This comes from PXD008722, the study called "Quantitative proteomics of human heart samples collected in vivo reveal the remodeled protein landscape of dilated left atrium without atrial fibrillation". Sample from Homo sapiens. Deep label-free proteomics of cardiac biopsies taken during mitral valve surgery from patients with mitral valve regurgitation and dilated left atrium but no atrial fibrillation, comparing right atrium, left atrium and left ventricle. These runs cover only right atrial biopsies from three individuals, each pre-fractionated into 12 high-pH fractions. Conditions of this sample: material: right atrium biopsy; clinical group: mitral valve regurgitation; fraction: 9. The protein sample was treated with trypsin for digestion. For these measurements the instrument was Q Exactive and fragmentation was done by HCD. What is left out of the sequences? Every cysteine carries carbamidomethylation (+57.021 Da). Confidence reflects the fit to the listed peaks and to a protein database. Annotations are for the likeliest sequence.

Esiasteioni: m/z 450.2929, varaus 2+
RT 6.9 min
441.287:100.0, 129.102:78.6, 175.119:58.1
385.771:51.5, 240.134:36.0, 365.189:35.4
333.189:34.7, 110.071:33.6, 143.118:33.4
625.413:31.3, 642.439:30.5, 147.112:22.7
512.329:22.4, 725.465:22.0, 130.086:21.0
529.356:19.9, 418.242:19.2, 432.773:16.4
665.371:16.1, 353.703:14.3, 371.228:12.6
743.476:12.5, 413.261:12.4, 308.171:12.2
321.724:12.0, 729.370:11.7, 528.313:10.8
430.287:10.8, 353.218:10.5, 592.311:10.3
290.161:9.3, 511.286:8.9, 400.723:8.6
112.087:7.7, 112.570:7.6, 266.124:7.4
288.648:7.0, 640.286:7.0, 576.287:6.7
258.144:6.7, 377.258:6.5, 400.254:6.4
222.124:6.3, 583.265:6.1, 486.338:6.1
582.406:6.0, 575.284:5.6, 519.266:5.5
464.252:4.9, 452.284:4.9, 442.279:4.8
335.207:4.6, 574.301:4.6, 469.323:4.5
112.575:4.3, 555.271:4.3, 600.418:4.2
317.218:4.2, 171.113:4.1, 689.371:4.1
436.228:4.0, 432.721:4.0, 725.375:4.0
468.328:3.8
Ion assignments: 112.087: imm(R-17) | 175.119: y1 | 240.134: b2-18 | 258.144: b2 | 321.724: y5^2+ | 353.218: b3-18 | 371.228: b3 | 377.258: y6-17^2+ | 385.771: y6^2+ | 413.261: y3-17 | 430.287: y3 | 441.287: prec-18^2+ | 452.284: b4-18 | 468.328: internal-LVVR | 512.329: y4-17 | 529.356: y4 | 625.413: y5-17 | 642.439: y5 | 725.465: b6
Putative peptide: EKLVVRR
Reliability: 98%
Not ruled out: none
Formula: C39H74N14O10
Calculated monoisotopic mass: 898.5712 Da
Bonds covered: 5 of 6
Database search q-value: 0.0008
Source protein: Protein-glutamine gamma-glutamyltransferase 2 (TGM2, P21980)
Likely interfering peptide: GLHQM(+15.99)GIK, charge 2, m/z 450.24; its peaks: 147.112: y1 | 171.113: b2 | 308.171: b3 | 317.218: y3 | 436.228: b4 | 464.252: y4 | 583.265: b5 | 592.311: y5 | 640.286: b6 | 729.370: y6